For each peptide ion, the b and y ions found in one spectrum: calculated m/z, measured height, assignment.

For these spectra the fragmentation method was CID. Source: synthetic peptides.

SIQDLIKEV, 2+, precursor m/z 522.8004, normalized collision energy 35
[
201.123 91 = b2+
247.129 182 = y2+
329.182 91 = b3+
375.224 818 = y3+
422.742 545 = y7++
464.261 999 = b8++
479.284 91 = y8++
488.308 182 = y4+
557.293 182 = b5+
670.377 818 = b6+
716.419 182 = y6+
798.472 182 = b7+
844.477 363 = y7+
927.515 545 = b8+
]

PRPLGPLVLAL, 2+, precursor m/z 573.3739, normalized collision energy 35
[
203.139 40 = y2+
254.161 50 = b2+
309.690 10 = b6++
316.223 80 = y3+
366.232 60 = b7++
415.766 340 = b8++
464.298 40 = b4+
472.308 579 = b9++
507.827 999 = b10++
521.319 60 = b5+
524.847 20 = y10++
731.456 70 = b7+
830.525 330 = b8+
892.587 60 = y9+
943.609 110 = b9+
1014.646 50 = b10+
]

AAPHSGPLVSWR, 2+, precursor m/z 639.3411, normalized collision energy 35
[
377.193 30 = b4+
448.230 50 = y3+
464.225 40 = b5+
519.778 30 = y9++
521.247 20 = b6+
547.299 10 = y4+
568.304 999 = y10++
603.823 20 = y11++
757.436 50 = y6+
814.457 100 = y7+
830.452 40 = b9+
901.489 180 = y8+
917.484 10 = b10+
1038.548 40 = y9+
1135.601 10 = y10+
]

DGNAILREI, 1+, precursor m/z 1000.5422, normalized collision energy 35
[
358.136 20 = b4+
643.414 10 = y5+
714.451 10 = y6+
740.405 60 = b7+
828.494 20 = y7+
869.448 60 = b8+
885.515 999 = y8+
]

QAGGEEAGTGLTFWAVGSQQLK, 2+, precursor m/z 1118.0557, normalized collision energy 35
[
388.255 34 = y3+
443.188 23 = b5+
516.314 80 = y4+
572.231 57 = b6+
603.346 126 = y5+
643.268 115 = b7+
660.367 999 = y6+
700.290 46 = b8+
759.436 562 = y7+
796.925 34 = y15++
801.337 57 = b9+
830.473 838 = y8+
832.444 103 = y16++
858.359 34 = b10+
896.965 34 = y17++
961.486 34 = y18++
971.443 161 = b11+
989.997 23 = y19++
1016.552 678 = y9+
1018.508 276 = y20++
1054.026 80 = y21++
1072.491 149 = b12+
1163.621 505 = y10+
1219.559 80 = b13+
1264.668 666 = y11+
1377.753 103 = y12+
1405.638 126 = b14+
1434.774 448 = y13+
1476.675 103 = b15+
1535.822 161 = y14+
1575.744 241 = b16+
1592.843 413 = y15+
1632.765 23 = b17+
1663.880 218 = y16+
1719.797 23 = b18+
1792.923 69 = y17+
1847.856 11 = b19+
1975.914 23 = b20+
]

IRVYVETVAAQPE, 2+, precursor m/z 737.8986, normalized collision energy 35
[
245.113 380 = y2+
373.172 50 = y3+
444.209 20 = y4+
480.779 20 = b8++
515.246 70 = y5+
516.298 60 = b9++
532.324 10 = b4+
551.816 90 = b10++
614.314 20 = y6+
615.846 180 = b11++
631.393 50 = b5+
664.372 50 = b12++
681.357 40 = y12++
715.362 70 = y7+
760.435 30 = b6+
844.405 20 = y8+
861.483 30 = b7+
960.551 200 = b8+
1031.588 130 = b9+
1102.625 230 = b10+
1230.684 999 = b11+
]

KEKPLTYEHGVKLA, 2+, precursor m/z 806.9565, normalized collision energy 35
[
258.145 30 = b2+
331.234 70 = y3+
386.240 120 = b3+
430.302 10 = y4+
487.324 50 = y5+
563.798 10 = b9++
592.309 40 = b10++
596.377 60 = b5+
614.340 50 = y11++
624.383 230 = y6+
641.843 310 = b11++
678.388 240 = y12++
697.424 90 = b6+
705.891 569 = b12++
742.909 110 = y13++
753.425 999 = y7+
762.433 490 = b13++
860.488 70 = b7+
916.489 90 = y8+
989.530 170 = b8+
1017.536 100 = y9+
1126.589 150 = b9+
1130.620 30 = y10+
1183.611 40 = b10+
1227.673 639 = y11+
1282.679 200 = b11+
1355.768 70 = y12+
1484.811 20 = y13+
]

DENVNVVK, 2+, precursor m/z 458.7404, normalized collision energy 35
[
147.113 120 = y1+
245.077 480 = b2+
246.181 240 = y2+
336.706 20 = y6++
345.250 70 = y3+
359.120 160 = b3+
401.227 20 = y7++
558.361 270 = y5+
572.231 20 = b5+
671.299 120 = b6+
672.404 999 = y6+
770.368 170 = b7+
]

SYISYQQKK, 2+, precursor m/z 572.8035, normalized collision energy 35
[
251.103 350 = b2+
275.208 20 = y2+
347.698 30 = y5++
364.187 80 = b3+
391.214 100 = y6++
403.266 50 = y3+
447.756 839 = y7++
451.219 40 = b4+
529.287 120 = y8++
531.325 90 = y4+
694.388 250 = y5+
742.341 10 = b6+
781.420 999 = y6+
870.399 30 = b7+
894.504 420 = y7+
998.494 20 = b8+
]

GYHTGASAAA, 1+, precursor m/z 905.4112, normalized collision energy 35
[
358.151 30 = b3+
459.199 140 = b4+
516.220 20 = b5+
548.267 70 = y7+
587.257 140 = b6+
674.289 90 = b7+
685.326 170 = y8+
745.326 400 = b8+
816.363 999 = b9+
]